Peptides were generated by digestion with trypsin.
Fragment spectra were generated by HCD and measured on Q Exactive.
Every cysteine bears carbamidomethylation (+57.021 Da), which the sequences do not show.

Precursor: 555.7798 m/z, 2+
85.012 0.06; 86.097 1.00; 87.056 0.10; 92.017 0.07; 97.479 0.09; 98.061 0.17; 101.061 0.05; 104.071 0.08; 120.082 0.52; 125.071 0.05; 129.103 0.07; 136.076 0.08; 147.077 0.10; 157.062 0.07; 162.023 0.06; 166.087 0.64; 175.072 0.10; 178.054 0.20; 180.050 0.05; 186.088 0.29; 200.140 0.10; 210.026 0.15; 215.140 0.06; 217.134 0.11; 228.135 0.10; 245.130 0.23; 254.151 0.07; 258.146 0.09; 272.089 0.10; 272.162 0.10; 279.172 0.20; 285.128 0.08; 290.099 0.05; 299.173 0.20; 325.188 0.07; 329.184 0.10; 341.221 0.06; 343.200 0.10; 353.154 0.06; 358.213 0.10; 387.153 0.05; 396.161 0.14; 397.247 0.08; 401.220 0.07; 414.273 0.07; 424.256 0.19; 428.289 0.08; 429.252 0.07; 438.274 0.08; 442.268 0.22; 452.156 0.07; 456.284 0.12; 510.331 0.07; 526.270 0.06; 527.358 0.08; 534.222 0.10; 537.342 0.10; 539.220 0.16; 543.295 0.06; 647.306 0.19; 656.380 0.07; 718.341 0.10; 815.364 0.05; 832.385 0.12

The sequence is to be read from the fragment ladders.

Precursor record: m/z 555.7798 | charge 2+ | neutral mass 1109.545 Da.

b series, N-terminal residue first, counted from a proton (1.007):
b2 175.072: +174.065 = maybe S + S
b3 290.099: +115.027 = D
b4 387.153: +97.054 = P
b5 534.222: +147.069 = F
b6 647.306: +113.084 = L/I
b7 718.341: +71.035 = A
b8 832.385: +114.044 = N
Taking water and the last b ion from MH+ leaves 260.16 = a gap that may be F + L/I (this step gives no order)

These steps get as far as <174.065>DPFLAN<260.16>, leaving the gaps open. Mass does not tell L from I, so L stands for either.

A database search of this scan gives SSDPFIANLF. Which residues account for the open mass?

Gap 174.065 -> SS (174.064)
Gap 260.16 -> LF (260.152)
Total: 1109.539 Da calculated, 1109.545 Da from the precursor.

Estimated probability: 99%
Assigned peaks: 166.087 (y1) | 279.172 (y2) | 175.072 (b2) | 290.099 (b3) | 387.153 (b4) | 534.222 (b5) | 647.306 (b6) | 718.341 (b7) | 832.385 (b8) | 157.062 (b2-H2O) | 272.089 (b3-H2O) | 815.364 (b8-NH3) | 147.077 (a2) | 186.088 (int(AN)) | 200.140 (int(NL-CO)) | 217.134 (int(PF-CO)) | 228.135 (int(NL)) | 245.130 (int(PF)) | 299.173 (int(IAN)) | 358.213 (int(PFI)) | 429.252 (int(PFIA)) | 543.295 (int(PFIAN)) | 656.380 (int(PFIANL)) | 86.097 (imm L/I) | 87.056 (imm N) | 120.082 (imm F)